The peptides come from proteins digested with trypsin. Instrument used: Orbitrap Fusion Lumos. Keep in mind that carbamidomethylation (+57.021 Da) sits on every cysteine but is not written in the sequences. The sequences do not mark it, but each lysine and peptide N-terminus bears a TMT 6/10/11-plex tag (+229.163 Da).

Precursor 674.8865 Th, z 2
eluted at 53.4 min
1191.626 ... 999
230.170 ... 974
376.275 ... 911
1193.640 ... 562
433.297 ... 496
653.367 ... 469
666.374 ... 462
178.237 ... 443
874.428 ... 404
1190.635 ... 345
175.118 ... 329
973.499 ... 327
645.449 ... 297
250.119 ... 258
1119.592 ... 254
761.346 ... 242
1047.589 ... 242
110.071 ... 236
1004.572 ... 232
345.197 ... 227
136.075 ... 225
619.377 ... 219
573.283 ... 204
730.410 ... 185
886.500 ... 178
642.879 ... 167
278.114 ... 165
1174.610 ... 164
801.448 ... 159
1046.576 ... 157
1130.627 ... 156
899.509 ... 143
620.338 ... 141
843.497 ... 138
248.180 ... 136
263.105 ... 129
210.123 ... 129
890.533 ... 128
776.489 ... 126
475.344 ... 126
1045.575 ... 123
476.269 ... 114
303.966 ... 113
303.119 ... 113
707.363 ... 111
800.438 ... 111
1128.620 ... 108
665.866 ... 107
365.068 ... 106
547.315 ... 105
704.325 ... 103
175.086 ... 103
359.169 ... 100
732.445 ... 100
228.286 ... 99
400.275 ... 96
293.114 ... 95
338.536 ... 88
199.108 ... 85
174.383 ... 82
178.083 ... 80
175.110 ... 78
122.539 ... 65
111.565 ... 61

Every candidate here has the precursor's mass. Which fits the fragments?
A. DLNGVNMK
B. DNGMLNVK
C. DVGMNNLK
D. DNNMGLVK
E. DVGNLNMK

Answer: D

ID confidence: 99%
Peaks accounted for:
376.275 y1
475.344 y2
645.449 y4
776.489 y5
890.533 y6
1004.572 y7
345.197 b1
573.283 b3
704.325 b4
761.346 b5
874.428 b6
973.499 b7
666.374 p-17(2+)
230.170 cleaved tag